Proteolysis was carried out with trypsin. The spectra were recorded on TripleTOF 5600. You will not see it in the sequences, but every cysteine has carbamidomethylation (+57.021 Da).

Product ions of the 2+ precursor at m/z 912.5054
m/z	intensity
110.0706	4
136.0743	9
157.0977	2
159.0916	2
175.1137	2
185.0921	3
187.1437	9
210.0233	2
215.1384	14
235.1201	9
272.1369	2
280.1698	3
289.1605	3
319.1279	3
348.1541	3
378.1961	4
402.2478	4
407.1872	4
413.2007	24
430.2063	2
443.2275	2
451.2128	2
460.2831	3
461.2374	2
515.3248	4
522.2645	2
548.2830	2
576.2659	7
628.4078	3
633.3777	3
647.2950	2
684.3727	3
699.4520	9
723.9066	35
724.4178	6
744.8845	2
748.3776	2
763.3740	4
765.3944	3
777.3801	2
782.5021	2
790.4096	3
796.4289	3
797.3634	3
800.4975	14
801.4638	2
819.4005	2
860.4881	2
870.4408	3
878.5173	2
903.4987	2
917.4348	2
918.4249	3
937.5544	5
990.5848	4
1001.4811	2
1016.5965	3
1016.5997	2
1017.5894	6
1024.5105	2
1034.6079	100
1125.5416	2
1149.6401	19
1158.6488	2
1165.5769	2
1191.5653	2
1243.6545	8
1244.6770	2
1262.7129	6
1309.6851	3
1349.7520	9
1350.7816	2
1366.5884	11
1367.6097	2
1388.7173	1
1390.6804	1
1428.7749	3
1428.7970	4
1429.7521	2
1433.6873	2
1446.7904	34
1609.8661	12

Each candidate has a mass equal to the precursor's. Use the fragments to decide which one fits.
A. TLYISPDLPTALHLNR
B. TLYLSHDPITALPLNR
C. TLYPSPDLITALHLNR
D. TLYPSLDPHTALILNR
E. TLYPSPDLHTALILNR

Best fit: D

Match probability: 99%
Fragment ions:
110.0706 → imm H
136.0743 → imm Y
157.0977 → internal PS-CO
185.0921 → internal PS
187.1437 → a2
215.1384 → b2
235.1201 → internal PH
272.1369 → y2-NH3
289.1605 → y2
348.1541 → internal YPS
378.1961 → b3
402.2478 → y3
413.2007 → internal PSLD
460.2831 → y8-H2O++
461.2374 → internal LYPS
515.3248 → y4
628.4078 → y5
699.4520 → y6
723.9066 → y13++
782.5021 → y7-H2O
790.4096 → b7
796.4289 → y14-H2O++
800.4975 → y7
903.4987 → p-H2O++
937.5544 → y8
1016.5997 → y9-H2O
1017.5894 → y9-NH3
1024.5105 → b9
1034.6079 → y9
1125.5416 → b10
1149.6401 → y10
1262.7129 → y11
1309.6851 → b12
1349.7520 → y12
1428.7970 → y13-H2O
1429.7521 → y13-NH3
1446.7904 → y13
1609.8661 → y14